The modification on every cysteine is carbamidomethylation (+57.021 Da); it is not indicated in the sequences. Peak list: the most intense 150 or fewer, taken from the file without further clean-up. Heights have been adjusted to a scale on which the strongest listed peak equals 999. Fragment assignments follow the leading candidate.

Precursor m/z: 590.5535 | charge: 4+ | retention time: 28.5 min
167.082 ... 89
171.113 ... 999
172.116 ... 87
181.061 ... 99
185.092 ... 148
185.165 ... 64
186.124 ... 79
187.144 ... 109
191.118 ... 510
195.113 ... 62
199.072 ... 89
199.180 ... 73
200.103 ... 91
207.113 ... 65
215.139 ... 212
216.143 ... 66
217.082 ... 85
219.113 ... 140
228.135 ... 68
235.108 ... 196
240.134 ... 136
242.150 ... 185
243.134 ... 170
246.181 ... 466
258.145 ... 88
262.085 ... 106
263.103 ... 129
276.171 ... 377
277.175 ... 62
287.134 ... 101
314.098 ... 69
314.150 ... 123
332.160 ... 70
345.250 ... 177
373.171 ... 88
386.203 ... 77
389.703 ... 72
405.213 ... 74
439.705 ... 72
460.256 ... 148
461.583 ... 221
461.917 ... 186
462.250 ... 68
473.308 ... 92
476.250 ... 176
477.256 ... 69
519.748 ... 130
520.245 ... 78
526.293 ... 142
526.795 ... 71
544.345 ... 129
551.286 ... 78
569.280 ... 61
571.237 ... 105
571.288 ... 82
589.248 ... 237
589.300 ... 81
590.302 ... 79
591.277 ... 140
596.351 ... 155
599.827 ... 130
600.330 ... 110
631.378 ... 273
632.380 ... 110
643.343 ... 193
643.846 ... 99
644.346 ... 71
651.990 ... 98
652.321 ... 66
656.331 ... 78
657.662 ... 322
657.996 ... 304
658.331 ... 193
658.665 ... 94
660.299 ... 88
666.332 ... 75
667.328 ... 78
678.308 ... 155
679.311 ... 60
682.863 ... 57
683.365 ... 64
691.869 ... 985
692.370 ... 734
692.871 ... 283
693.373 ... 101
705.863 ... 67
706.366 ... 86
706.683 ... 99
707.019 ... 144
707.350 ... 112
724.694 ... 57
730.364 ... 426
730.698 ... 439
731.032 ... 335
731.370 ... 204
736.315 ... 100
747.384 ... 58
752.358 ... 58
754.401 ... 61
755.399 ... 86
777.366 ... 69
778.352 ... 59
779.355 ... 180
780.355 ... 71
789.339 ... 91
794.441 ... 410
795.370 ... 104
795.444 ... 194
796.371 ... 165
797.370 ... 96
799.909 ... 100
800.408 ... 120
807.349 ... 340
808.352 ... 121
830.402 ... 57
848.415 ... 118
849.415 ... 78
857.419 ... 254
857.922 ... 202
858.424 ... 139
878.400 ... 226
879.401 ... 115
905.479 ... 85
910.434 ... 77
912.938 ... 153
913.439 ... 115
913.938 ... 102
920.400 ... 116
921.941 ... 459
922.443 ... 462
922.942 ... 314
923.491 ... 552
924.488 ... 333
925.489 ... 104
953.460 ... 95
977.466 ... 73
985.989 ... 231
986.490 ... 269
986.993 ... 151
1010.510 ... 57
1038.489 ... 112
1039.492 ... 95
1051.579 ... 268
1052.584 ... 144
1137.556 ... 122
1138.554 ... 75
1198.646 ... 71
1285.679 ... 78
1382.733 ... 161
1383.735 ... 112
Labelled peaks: PS-H2O internal (167.082), b2 (171.113), b2 13C (172.116), PS internal (185.092), AF-CO internal (191.118), SE-H2O internal (199.072), AQ internal (200.103), SF-CO internal (207.113), SE internal (217.082), AF internal (219.113), QV internal (228.135), SF internal (235.108), KE-H2O internal (240.134), b3 (242.150), y2 (246.181), KE internal (258.145), FK internal (276.171), FK internal 13C (277.175), SAQ internal (287.134), PSF-H2O internal (314.150), PSF internal (332.160), y3 (345.250), KED internal (373.171), SAQV internal (386.203), FKE internal (405.213), PSFK internal (460.256), y12^3 (461.583), y12^3 13C (461.917), y12^3 13C2 (462.250), y4 (473.308), AFKE internal (476.250), AFKE internal 13C (477.256), y9^2 (526.293), y9^2 13C (526.795), y5 (544.345), PSFKE internal (589.300), y10^2 (599.827), y10^2 13C (600.330), y6 (631.378), y6 13C (632.380), y11^2 (643.343), y11^2 13C (643.846), y11^2 13C2 (644.346), y17^3 (657.662), y17^3 13C (657.996), y17^3 13C2 (658.331), y17^3 13C3 (658.665), y12-H2O^2 (682.863), y12-H2O^2 13C (683.365), y12^2 (691.869), y12^2 13C (692.370), y12^2 13C2 (692.871), y12^2 13C3 (693.373), y18^3 (706.683), y18^3 13C (707.019), y18^3 13C2 (707.350), y19^3 (730.364), y19^3 13C (730.698), y19^3 13C2 (731.032), y19^3 13C3 (731.370), y13-H2O^2 (747.384), PSFKEY internal (752.358), y7 (794.441), y7 13C (795.444), y14^2 (799.909), y14^2 13C (800.408), b8-H2O (830.402), b8 (848.415), b8 13C (849.415), y15^2 (857.419), y15^2 13C (857.922), y15^2 13C2 (858.424), y8-H2O (905.479), y16-H2O^2 (912.938), y16-H2O^2 13C (913.439), y16-H2O^2 13C2 (913.938), y16^2 (921.941), y16^2 13C (922.443), y16^2 13C2 (922.942), y8 (923.491), y8 13C (924.488), y8 13C2 (925.489), b9 (977.466), y17^2 (985.989), y17^2 13C (986.490), y17^2 13C2 (986.993), y9 (1051.579), y9 13C (1052.584), y10 (1198.646), y11 (1285.679), y12 (1382.733), y12 13C (1383.735)
Assignment: AVAFKEDSEPSFKEYSAQVVK (99%)
PTMs: none | Elemental formula: C107H163N25O35 | Monoisotopic mass: 2358.1743 Da | Protein match: Serine hydroxymethyltransferase (glyA, B5Y8G6) | Protein positions: 269-289 | Measured neutral mass: 2358.185 Da | Order taken from the database: A1-V2, V20-K21

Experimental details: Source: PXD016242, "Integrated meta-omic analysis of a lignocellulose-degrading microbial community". Experimental condition: organism: SEM1b microbial consortium (Ruminiclostridium thermocellum, Coprothermobacter proteolyticus, Methanothermobacter thermautotrophicus and others); material: cells from culture; medium: spruce cellulose medium; time: 23 h. Proteins were cut into peptides with trypsin. Which instrument and fragmentation? Q Exactive and HCD.